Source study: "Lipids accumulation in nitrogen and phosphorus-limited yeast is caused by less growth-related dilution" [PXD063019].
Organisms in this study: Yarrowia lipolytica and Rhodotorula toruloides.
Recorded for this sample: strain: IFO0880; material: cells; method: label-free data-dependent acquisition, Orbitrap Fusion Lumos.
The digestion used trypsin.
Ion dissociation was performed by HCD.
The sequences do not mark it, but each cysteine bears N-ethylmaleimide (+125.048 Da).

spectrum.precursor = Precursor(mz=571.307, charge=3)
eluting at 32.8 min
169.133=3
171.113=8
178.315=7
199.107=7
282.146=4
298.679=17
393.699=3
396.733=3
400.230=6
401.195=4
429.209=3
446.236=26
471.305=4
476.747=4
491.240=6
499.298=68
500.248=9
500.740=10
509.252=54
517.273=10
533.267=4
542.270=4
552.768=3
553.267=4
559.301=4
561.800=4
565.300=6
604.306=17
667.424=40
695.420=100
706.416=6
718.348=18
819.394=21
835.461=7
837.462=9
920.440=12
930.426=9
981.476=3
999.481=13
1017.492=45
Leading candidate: RTAAVPVPTTNSAPSSR (confidence 0.99)
Mods: none | Explained intensity: 85% | Bond coverage: 10 of 16 | Observed mass: 1710.899 Da | Order not shown by the fragments: R1-A4, P14-R17
Peaks accounted for:
169.133=3 "?"
171.113=8 "int(AV)"
178.315=7 "?"
199.107=7 "int(PT)"
282.146=4 "?"
298.679=17 "b6(2+)"
393.699=3 "?"
396.733=3 "?"
400.230=6 "b4"
401.195=4 "y8-H2O(2+)"
429.209=3 "y4-NH3"
446.236=26 "y4"
471.305=4 "a5"
476.747=4 "?"
491.240=6 "?"
499.298=68 "b5"
500.248=9 "y5-NH3"
500.740=10 "y10-NH3(2+)"
509.252=54 "y10(2+)"
517.273=10 "y5"
533.267=4 "?"
542.270=4 "?"
552.768=3 "?"
553.267=4 "?"
559.301=4 "?"
561.800=4 "?"
565.300=6 "parent-H2O(3+)"
604.306=17 "y6"
667.424=40 "a7"
695.420=100 "b7"
706.416=6 "?"
718.348=18 "y7"
819.394=21 "y8"
835.461=7 "?"
837.462=9 "?"
920.440=12 "y9"
930.426=9 "?"
981.476=3 "?"
999.481=13 "y10-H2O"
1017.492=45 "y10"